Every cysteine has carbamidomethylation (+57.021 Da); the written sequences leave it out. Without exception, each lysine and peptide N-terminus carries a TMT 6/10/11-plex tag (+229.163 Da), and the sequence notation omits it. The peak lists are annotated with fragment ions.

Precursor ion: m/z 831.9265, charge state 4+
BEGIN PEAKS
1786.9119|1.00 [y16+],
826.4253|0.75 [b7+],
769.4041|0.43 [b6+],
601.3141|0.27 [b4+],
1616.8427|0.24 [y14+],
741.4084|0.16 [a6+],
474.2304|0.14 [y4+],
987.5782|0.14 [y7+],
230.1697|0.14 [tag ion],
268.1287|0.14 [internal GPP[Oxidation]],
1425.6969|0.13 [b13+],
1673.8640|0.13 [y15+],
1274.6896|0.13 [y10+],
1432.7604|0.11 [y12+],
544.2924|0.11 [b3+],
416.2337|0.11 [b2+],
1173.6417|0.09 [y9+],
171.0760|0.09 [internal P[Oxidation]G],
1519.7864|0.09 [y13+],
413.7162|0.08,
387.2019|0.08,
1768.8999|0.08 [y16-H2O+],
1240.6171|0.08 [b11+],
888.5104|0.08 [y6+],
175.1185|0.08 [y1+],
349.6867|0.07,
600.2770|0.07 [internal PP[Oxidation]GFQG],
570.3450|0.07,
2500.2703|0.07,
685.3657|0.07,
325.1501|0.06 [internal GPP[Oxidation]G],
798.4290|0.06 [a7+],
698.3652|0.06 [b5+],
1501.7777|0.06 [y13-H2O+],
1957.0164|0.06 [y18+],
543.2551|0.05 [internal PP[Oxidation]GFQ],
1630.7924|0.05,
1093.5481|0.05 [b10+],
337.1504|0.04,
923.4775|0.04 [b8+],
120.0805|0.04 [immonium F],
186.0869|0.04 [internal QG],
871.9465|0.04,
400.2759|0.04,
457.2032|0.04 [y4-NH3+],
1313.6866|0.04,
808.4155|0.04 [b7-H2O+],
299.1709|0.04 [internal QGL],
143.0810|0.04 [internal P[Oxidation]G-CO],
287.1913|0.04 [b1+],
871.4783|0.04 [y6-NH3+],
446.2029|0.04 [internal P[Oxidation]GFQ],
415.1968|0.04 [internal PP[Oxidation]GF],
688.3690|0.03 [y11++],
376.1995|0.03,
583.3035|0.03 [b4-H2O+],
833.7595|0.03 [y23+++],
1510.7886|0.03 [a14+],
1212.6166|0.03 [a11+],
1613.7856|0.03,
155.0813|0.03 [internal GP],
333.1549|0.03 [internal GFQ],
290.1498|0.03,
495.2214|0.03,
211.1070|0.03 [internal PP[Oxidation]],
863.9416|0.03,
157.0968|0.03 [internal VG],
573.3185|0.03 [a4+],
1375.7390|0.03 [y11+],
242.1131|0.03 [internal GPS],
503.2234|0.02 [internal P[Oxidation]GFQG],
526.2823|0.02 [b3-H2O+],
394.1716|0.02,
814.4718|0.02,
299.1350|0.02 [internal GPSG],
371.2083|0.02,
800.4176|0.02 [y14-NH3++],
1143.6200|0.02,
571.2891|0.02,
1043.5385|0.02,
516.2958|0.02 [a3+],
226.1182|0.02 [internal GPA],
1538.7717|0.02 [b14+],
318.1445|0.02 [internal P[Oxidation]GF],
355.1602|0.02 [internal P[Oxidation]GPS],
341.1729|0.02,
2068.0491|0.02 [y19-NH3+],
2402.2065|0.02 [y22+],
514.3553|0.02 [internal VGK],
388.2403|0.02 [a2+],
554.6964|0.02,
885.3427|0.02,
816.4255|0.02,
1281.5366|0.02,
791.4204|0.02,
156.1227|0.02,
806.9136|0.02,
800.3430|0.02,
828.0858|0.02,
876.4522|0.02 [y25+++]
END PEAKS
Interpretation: GEQGPAGPP[Oxidation]GFQGLP[Oxidation]GPSGTTGEVGKP[Oxidation]GER
Match confidence: 0.75
Close rivals: something unlisted (confidence 0.25)

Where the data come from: Organism of origin: Mus musculus. Digested with trypsin. Measurements were performed with Orbitrap Fusion Lumos as the instrument.